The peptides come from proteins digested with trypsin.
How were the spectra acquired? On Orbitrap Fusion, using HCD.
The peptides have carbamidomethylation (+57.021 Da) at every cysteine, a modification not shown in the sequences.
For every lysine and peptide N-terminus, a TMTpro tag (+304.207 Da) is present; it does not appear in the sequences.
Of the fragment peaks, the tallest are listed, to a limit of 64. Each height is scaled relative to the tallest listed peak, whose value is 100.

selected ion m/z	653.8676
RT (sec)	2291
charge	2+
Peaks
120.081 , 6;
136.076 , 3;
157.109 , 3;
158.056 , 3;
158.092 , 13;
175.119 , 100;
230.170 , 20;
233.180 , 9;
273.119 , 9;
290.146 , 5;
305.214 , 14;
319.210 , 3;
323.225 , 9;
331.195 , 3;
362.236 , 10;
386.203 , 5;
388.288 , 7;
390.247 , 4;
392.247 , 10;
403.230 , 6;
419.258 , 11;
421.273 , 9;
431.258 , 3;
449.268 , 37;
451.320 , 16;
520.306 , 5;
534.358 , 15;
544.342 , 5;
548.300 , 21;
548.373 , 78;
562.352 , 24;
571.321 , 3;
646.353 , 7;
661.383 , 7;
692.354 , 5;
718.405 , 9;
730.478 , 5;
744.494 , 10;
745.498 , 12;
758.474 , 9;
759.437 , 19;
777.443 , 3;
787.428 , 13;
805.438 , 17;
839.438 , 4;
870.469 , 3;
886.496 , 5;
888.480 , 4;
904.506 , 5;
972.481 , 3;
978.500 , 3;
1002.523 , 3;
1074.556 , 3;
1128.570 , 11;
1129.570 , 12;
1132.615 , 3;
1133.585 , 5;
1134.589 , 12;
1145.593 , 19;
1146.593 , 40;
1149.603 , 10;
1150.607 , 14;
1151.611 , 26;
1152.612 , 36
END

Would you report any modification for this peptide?
None to report.

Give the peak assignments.
175.119,y1 +R
290.146,y2 +D
403.230,y3 +L
646.353,y6 +GSV
759.437,y7 +L
888.480,y8 +E
419.258,b1 +N
548.300,b2 +E
661.383,b3 +L
718.405,b4 +G
805.438,b5 +S
904.506,b6 +V
1132.615,b8 +LD
157.109,y1-H2O
158.092,y1-NH3
273.119,y2-NH3
386.203,y3-NH3
571.321,y5-H2O
870.469,y8-H2O
787.428,b5-H2O
886.496,b6-H2O
520.306,a2
777.443,a5
305.214,intact tag

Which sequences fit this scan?
1. NELGSVLDR, probability 99%

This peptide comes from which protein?
Ankyrin repeat domain 29 (Ankrd29, A0A8I6A693), residues 301 to 309; it is shared, with other genes numbering 1.

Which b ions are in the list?
b1, b2, b3, b4, b5, b6 and b8.